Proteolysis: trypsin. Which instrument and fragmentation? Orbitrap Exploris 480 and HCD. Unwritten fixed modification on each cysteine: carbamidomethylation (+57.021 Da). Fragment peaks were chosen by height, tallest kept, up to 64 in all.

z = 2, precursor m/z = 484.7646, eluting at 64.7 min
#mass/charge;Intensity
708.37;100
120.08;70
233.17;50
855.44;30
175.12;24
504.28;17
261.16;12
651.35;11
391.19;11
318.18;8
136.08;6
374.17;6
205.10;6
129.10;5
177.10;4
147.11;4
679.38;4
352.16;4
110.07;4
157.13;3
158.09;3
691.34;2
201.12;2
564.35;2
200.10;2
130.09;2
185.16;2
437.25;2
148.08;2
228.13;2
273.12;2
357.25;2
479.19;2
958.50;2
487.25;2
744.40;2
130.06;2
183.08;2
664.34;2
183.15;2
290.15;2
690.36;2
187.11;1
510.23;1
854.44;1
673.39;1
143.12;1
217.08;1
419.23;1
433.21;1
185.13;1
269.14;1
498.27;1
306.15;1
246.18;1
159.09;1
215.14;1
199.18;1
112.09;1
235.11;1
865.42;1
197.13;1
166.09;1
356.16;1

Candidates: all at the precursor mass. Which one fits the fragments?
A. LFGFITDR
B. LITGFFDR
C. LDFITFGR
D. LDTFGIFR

It is A, LFGFITDR. Matched b and y ions by option: 10 for A, 4 for B, 2 for C and 2 for D.

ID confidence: 99%
What each peak is: 175.12 y1, 290.15 y2, 391.19 y3, 504.28 y4, 651.35 y5, 708.37 y6, 855.44 y7, 261.16 b2, 318.18 b3, 679.38 b6, 158.09 y1-NH3, 273.12 y2-NH3, 374.17 y3-NH3, 487.25 y4-NH3, 690.36 y6-H2O, 691.34 y6-NH3, 233.17 a2, 177.10 int FG-CO, 197.13 int IT-H2O, 205.10 int FG, 215.14 int IT, 217.08 int TD, 352.16 int FGF, 419.23 int GFIT, 112.09 imm(R-NH3), 120.08 imm(F)